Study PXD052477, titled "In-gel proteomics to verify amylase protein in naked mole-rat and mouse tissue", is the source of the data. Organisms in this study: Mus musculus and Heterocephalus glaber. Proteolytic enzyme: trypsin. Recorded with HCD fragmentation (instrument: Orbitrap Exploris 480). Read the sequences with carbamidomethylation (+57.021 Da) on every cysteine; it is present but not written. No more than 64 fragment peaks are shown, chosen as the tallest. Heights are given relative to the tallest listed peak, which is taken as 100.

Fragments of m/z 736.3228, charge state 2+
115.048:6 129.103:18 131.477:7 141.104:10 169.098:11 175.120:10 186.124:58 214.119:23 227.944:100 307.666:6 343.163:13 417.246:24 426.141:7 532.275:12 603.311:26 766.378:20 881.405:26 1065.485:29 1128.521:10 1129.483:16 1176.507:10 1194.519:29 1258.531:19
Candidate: NVETM[Oxidation]N[Deamidated]YADIER
Confidence: 99%
Modifications: oxidation on M5 and deamidation on N6; Explained intensity: 57%; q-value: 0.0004; Measured neutral mass: 1470.631 Da; Stretches of unproven order: N1-V2, T4-M5, I10-E11
Ions assigned:
mz,ion
175.120,y1 +R
417.246,y3 +IE
532.275,y4 +D
603.311,y5 +A
766.378,y6 +Y
881.405,y7 +N[Deamidated]
1129.483,y9 +TM[Oxidation]
1258.531,y10 +E
214.119,b2 +NV
343.163,b3 +E
1065.485,y9-CH4SO
186.124,a2